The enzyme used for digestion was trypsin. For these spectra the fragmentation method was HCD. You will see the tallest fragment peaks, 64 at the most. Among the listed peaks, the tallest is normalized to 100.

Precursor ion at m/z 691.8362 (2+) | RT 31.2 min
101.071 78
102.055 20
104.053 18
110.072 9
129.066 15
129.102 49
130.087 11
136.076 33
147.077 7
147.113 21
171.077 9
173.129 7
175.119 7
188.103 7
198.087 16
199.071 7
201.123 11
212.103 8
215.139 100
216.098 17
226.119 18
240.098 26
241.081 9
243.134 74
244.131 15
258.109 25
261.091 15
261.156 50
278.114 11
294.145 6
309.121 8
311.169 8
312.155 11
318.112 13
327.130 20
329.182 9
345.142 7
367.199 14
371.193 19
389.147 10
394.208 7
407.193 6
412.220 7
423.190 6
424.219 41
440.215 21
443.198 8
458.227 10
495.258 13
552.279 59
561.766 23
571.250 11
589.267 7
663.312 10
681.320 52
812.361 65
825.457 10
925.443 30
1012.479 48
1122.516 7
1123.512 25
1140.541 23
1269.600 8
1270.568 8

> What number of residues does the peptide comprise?
12 residues in total.

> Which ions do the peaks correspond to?
101.071 -> Q immonium, 102.055 -> E immonium, 104.053 -> M immonium, 129.066 -> internal-GA, 129.102 -> y1-H2O, 130.087 -> y1-NH3, 136.076 -> Y immonium, 147.113 -> y1, 173.129 -> internal-SL-CO, 188.103 -> internal-QS-CO, 198.087 -> internal-QS-H2O, 201.123 -> internal-SL, 215.139 -> a2, 216.098 -> internal-QS, 240.098 -> internal-EQ-H2O, 243.134 -> b2, 244.131 -> y2-NH3, 258.109 -> internal-EQ, 261.091 -> internal-ME, 261.156 -> y2, 278.114 -> internal-YN, 311.169 -> internal-QSL-H2O, 318.112 -> internal-MEG, 327.130 -> internal-EQS-H2O, 329.182 -> internal-QSL, 345.142 -> internal-EQS, 371.193 -> b3, 389.147 -> internal-MEGA, 407.193 -> y3-NH3, 424.219 -> y3, 440.215 -> b4-H2O, 458.227 -> b4, 495.258 -> y4, 552.279 -> y5, 561.766 -> y10-H2O++, 663.312 -> y6-H2O, 681.320 -> y6, 812.361 -> y7, 925.443 -> y8, 1012.479 -> y9, 1122.516 -> b10, 1123.512 -> y10-NH3, 1140.541 -> y10

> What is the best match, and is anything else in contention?
IEQSLMEGAYNK [99%]

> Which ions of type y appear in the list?
y1, y2, y3, y4, y5, y6, y7, y8, y9 and y10.

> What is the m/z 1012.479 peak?
It is y9 at m/z 1012.479: the last 9 residues (SLMEGAYNK), charge 1+.

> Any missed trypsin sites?
Zero missed sites.

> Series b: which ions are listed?
b2, b3, b4 and b10.